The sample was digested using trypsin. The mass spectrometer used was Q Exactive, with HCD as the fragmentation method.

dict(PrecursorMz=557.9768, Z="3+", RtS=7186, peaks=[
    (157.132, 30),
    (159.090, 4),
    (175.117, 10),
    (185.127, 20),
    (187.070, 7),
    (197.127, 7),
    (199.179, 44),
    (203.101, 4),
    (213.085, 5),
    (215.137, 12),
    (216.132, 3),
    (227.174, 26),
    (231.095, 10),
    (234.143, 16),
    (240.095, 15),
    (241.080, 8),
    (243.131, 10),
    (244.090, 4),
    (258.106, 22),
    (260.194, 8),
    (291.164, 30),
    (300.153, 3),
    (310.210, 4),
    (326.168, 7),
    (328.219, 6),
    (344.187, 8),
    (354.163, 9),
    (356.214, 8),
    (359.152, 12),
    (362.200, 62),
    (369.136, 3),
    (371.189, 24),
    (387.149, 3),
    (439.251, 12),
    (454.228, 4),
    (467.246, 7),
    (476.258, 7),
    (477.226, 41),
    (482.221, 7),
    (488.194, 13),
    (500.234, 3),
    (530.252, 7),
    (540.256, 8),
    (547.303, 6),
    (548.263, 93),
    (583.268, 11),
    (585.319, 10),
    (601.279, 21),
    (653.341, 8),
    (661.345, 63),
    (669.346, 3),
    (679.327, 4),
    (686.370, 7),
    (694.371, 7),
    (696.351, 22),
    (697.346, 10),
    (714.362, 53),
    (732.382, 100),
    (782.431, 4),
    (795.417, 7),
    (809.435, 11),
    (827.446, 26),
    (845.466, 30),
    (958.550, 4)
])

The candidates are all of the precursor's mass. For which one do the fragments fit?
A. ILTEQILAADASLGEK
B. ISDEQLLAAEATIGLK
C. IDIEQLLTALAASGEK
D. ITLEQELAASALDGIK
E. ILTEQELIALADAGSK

ILTEQELIALADAGSK (E). Ion matches (b and y): 3 for A, 1 for B, 0 for C, 8 for D and 14 for E.

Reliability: 0.99
Explained peaks:
732.382,y8
548.263,y6
661.345,y7
362.200,y4
714.362,b6
199.179,a2
477.226,y5
845.466,y9
157.132,int(IA-CO)
291.164,y3
227.174,b2
827.446,b7
371.189,int(QEL)
258.106,int(EQ)
696.351,b6-H2O
185.127,int(IA)
234.143,y2
240.095,int(EQ-H2O)
488.194,int(TEQE)
439.251,b4-H2O
215.137,int(LT)
359.152,int(TEQ)
809.435,b7-H2O
231.095,int(TE)
243.131,int(EL)
585.319,b5
356.214,int(ELI)
344.187,y4-H2O
530.252,y6-H2O
197.127,int(LT-H2O)
187.070,int(AD)
686.370,a6
328.219,b3
213.085,int(TE-H2O)
203.101,int(TE-CO)
244.090,int(DAG)
958.550,y10
310.210,b3-H2O
387.149,int(EQE)
500.234,int(EQEL)
216.132,y2-H2O
369.136,int(EQE-H2O)
300.153,int(LAD)